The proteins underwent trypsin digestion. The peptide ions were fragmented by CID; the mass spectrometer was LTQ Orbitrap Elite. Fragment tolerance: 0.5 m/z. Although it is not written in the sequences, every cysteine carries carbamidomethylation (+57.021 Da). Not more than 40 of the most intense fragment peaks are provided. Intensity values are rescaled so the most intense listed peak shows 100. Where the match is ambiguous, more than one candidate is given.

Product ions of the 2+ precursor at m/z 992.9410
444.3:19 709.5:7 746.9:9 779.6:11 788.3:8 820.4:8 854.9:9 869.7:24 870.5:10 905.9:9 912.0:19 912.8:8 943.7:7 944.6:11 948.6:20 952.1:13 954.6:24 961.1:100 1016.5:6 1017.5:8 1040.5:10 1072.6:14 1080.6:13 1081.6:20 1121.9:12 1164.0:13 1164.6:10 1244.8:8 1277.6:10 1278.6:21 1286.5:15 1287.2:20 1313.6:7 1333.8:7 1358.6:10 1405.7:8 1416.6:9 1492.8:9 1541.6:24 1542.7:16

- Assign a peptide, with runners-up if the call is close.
    MDVFSQNM(ox)FCAGHPSLK (very high, 99%)

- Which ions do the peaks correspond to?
  444.3 [y4] | 709.5 [y7] | 1016.5 [y9] | 1277.6 [y11] | 1405.7 [y12] | 1492.8 [y13] | 746.9 [y13^2+] | 820.4 [y14^2+] | 1541.6 [b13] | 1542.7 [b13 M+1]

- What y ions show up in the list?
  y4, y7, y9, y11, y12, y13 and y14.

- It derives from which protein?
  Complement C1r subcomponent (C1R, P00736), residues 630 to 646.